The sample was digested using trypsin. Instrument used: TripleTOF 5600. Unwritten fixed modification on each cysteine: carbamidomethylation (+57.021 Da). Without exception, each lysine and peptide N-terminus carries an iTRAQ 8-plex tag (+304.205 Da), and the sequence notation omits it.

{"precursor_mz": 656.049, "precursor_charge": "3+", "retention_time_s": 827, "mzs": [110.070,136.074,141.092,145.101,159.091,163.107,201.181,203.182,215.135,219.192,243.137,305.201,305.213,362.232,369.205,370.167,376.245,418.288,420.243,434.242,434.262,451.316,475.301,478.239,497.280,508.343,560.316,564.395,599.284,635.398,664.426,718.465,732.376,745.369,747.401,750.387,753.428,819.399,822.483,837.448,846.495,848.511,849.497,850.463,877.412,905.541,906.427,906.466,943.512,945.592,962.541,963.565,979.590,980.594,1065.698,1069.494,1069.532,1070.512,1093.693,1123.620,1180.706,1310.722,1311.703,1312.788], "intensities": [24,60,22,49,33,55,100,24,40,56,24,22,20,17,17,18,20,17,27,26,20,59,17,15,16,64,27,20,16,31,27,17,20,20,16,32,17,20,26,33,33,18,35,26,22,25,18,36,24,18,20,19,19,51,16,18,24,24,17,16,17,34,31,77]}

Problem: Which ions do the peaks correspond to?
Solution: 451.316: y1; 508.343: y2; 664.426: y4; 848.511: y6; 905.541: y7; 420.243: b1; 750.387: b4; 962.541: b6; 732.376: b4-H2O; 305.213: tag ion

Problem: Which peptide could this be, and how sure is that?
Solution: DQTTVIVGPSGVGK [99%]

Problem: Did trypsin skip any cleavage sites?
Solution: None were missed.

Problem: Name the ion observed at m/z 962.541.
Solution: The peak at m/z 962.541 is the ion b6, which here means the first 6 residues (DQTTVI), charge 1+.

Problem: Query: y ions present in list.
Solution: y1, y2, y4, y6 and y7.

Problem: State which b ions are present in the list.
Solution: b1, b4 and b6.